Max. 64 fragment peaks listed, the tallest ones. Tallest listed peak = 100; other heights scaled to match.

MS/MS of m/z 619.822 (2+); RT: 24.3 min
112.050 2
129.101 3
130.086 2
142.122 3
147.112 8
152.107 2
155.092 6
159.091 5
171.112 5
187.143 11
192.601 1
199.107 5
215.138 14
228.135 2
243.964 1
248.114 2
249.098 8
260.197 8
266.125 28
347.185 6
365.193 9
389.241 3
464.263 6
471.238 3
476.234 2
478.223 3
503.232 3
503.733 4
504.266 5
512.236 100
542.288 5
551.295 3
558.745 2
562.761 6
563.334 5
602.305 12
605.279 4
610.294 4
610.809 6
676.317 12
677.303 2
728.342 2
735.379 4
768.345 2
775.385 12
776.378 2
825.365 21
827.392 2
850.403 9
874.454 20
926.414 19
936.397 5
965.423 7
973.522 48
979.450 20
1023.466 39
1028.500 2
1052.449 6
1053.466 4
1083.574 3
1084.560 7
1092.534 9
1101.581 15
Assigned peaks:
* 973.52 = y9
* 266.13 = b2
* 979.45 = b9
* 874.45 = y8
* 1101.58 = y10
* 676.32 = y6
* 775.39 = y7
* 365.19 = b3
* 1092.53 = b10
* 850.40 = b8
* 260.20 = y2
* 147.11 = y1
* 249.10 = b2-NH3
* 1084.56 = y10-NH3
* 464.26 = b4
* 347.19 = b3-H2O
* 542.29 = y10-H2O++
* 563.33 = b5
* 504.27 = y4
* 735.38 = b7
* 129.10 = y1-H2O
* 389.24 = y3
* 551.30 = y10++
* 1083.57 = y10-H2O
* 130.09 = y1-NH3
* 248.11 = b2-H2O
* 228.14 = int QV
Ranking:
- HQVVVGDDEIK (secure)
Mods: none; Formula: C53H87N15O19; Theoretical neutral mass: 1237.6303 Da; Share of listed intensity explained: 45%; Bond coverage: 9 of 10; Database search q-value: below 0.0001; Protein match: Sensory transduction protein RegX3 (regX32, A0A0D8FTM8); Location: 149-159; Protein's organism: Ferrimicrobium acidiphilum; Residues the ladder does not order: G6-D7

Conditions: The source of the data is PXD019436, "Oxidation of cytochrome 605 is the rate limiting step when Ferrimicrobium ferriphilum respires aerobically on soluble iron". Organism of origin: Ferrimicrobium acidiphilum DSM 19497. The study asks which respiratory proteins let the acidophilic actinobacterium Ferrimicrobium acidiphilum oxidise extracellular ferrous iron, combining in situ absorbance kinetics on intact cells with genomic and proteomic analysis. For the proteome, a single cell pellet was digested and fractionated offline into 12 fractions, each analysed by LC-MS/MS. Sample conditions: strain: DSM 19497; material: cells. The sample was digested using trypsin. Setup: Orbitrap Fusion, HCD.